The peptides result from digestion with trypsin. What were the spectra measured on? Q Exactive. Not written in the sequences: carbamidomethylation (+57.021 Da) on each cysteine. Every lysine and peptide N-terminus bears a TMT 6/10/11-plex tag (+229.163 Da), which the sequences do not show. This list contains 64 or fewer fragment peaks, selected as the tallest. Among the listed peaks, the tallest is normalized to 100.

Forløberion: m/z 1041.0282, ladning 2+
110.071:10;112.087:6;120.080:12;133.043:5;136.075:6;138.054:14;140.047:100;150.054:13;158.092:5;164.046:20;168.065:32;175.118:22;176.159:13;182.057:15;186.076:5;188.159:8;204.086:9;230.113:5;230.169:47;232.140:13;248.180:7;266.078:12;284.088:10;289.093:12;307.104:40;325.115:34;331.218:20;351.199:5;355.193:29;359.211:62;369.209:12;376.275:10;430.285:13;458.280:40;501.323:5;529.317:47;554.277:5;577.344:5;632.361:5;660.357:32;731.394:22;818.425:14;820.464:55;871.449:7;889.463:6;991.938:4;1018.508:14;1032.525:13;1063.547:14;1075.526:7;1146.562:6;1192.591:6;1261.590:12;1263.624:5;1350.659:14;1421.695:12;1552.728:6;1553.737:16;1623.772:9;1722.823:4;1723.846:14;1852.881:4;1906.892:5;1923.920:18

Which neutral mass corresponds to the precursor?
It comes to 2080.042 Da, via (m/z − 1.00728) × 2.

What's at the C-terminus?
The residue is arginine (R).

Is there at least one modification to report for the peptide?
No, none to report.

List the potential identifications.
EVAMASAEGADGSVFVVGR (confidence 0.99)

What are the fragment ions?
y1 = 175.118 | y2 = 232.140 | y5 = 577.344 | y8 = 820.464 | y11 = 1063.547 | y12 = 1192.591 | y13 = 1263.624 | y14 = 1350.659 | y15 = 1421.695 | y16 = 1552.728 | y17 = 1623.772 | b1 = 359.211 | b2 = 458.280 | b3 = 529.317 | b4 = 660.357 | b5 = 731.394 | b6 = 818.425 | b7 = 889.463 | b8 = 1018.508 | b9 = 1075.526 | b10 = 1146.562 | b11 = 1261.590 | y1-NH3 = 158.092 | b7-H2O = 871.449 | a1 = 331.218 | a3 = 501.323 | a4 = 632.361 | internal-ASA = 230.113 | imm R-NH3 = 112.087 | imm F = 120.080 | intact tag = 230.169

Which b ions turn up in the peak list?
b1, b2, b3, b4, b5, b6, b7, b8, b9, b10 and b11.

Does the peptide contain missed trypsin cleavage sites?
Zero.

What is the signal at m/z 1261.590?
The peak at m/z 1261.590 comes from b11, that is, the first 11 residues (EVAMASAEGAD), charge 1+.

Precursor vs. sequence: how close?
The theoretical value, m/z 1041.0304, yields a relative error of -2.1 ppm.